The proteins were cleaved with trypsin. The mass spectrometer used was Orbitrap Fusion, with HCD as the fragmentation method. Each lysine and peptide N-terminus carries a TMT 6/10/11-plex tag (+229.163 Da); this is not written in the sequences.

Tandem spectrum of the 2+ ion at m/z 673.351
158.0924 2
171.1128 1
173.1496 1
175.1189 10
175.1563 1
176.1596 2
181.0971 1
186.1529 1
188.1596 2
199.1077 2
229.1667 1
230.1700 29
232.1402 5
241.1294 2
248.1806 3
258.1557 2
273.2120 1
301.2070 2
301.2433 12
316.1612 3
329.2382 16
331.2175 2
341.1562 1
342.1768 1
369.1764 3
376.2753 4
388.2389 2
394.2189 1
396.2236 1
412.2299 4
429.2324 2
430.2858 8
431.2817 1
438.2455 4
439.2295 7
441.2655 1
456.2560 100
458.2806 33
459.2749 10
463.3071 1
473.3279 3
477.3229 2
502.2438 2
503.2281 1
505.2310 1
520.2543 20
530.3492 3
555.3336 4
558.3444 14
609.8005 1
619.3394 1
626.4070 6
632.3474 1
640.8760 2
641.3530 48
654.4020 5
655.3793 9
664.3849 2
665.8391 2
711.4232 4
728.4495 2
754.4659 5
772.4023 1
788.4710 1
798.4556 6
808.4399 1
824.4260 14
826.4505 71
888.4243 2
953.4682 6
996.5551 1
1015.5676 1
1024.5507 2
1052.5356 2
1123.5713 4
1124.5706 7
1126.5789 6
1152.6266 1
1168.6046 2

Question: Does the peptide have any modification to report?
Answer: Yes (oxidation on M9).

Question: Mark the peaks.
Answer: 175.12: y1+; 520.25: y4+; 888.42: y8+; 329.24: b1+; 458.28: b2+; 555.33: b3+; 654.40: b4+; 711.42: b5+; 826.45: b6+; 1024.55: b8+; 158.09: y1-NH3+; 258.16: y2-CH4SO+; 456.26: y4-CH4SO+; 502.24: y4-H2O+; 503.23: y4-NH3+; 824.43: y8-CH4SO+; 953.47: y9-CH4SO+; 808.44: b6-H2O+; 301.24: a1+; 430.29: a2+; 626.41: a4+; 798.46: a6+; 996.56: a8+; 641.35: precursor-CH4SO++; 369.18: int(PVGD); 230.17: tag ion

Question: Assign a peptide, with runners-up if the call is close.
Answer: VEPVGDPTM[Oxidation]R (firm, 99%)

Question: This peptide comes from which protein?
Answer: Titin (sls, Q9I7U4), residues 3700 to 3709 (shared; other genes: 1).

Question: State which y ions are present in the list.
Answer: y1, y4 and y8.

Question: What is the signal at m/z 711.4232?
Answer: m/z 711.4232: b5+, the first 5 residues (VEPVG), charge 1+.

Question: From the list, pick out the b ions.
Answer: b1, b2, b3, b4, b5, b6 and b8.